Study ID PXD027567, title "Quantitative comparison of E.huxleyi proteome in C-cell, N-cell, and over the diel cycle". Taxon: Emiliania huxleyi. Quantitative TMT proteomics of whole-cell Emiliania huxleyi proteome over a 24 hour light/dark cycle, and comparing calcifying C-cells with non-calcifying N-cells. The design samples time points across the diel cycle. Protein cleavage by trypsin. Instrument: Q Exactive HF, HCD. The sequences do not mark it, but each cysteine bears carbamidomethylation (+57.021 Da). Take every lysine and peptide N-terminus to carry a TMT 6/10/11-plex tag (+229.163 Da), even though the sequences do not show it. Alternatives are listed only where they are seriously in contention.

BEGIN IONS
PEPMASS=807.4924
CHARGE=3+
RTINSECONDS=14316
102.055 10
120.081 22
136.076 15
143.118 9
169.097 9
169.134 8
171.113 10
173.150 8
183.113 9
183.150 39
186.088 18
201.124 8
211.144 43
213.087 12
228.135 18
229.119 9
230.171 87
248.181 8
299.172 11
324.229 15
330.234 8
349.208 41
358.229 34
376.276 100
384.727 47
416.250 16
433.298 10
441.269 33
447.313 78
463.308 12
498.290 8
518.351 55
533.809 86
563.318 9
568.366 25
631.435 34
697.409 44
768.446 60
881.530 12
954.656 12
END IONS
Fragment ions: 376.276 (y1 +K), 447.313 (y2 +A), 518.351 (y3 +A), 631.435 (y4 +L), 954.656 (y7 +PLL), 358.229 (b2 +GA), 568.366 (b4 +PL), 697.409 (b5 +E), 768.446 (b6 +A), 881.530 (b7 +L), 330.234 (a2), 143.118 (int(AV-28)), 169.097 (int(AP)), 171.113 (int(AV)), 183.150 (int(PL-28)), 186.088 (int(NA)), 201.124 (int(VE-28)), 211.144 (int(PL)), 228.135 (int(LN)), 229.119 (int(VE)), 299.172 (int(ALN)), 324.229 (int(PLL)), 102.055 (imm E), 230.171 (cleaved tag)
Likeliest peptide: GAPLEALNAAVETPLLLAAK
P(correct): 0.99
Close rivals: -
Theoretical neutral mass: 2419.4456 Da; Error: +4.0 ppm; Matched intensity: 68%; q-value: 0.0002; Neutral mass: 2419.455 Da; Order not fixed by the main ion series: G1-A2, P3-L4, N8-T13, P14-L16